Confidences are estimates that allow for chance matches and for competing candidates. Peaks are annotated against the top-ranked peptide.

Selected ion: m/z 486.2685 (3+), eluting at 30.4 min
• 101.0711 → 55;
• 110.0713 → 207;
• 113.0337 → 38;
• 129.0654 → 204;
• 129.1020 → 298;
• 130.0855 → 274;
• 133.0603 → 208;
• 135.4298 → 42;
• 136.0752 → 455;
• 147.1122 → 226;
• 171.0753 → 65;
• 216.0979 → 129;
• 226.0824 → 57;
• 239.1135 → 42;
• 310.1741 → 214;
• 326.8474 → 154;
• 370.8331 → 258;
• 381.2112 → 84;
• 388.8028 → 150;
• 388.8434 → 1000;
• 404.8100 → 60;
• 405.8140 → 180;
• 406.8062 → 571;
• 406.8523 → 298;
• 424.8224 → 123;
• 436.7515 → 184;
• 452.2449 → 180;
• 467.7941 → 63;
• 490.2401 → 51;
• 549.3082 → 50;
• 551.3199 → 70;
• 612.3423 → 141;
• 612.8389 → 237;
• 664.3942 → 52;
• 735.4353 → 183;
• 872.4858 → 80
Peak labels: 147.11 (y1), 310.17 (y2), 381.21 (y3), 452.24 (y4), 551.32 (y5), 664.39 (y6), 735.44 (y7), 872.49 (y8), 436.75 (y8 2+), 216.10 (b2), 129.10 (y1-H2O), 130.09 (y1-NH3), 612.84 (y11-NH3 2+), 101.07 (imm(Q)), 110.07 (imm(H)), 136.08 (imm(Y))
Peptide: TNQQIHALVAAYK (prob. 0.99)
Modified residues: none | Explained intensity: 44% | Backbone bonds with an ion: 9 of 12

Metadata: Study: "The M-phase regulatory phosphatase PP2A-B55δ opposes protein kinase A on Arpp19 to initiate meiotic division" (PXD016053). The specimen is from Xenopus laevis. The study asks which phosphatase dephosphorylates Arpp19 at serine 109 to release Xenopus oocytes from prophase arrest in response to progesterone, and identifies PP2A-B55δ. Proteomic analysis by LC-MS/MS was used in support of this work. Proteins were cut into peptides with trypsin. Instrument | Q Exactive Plus.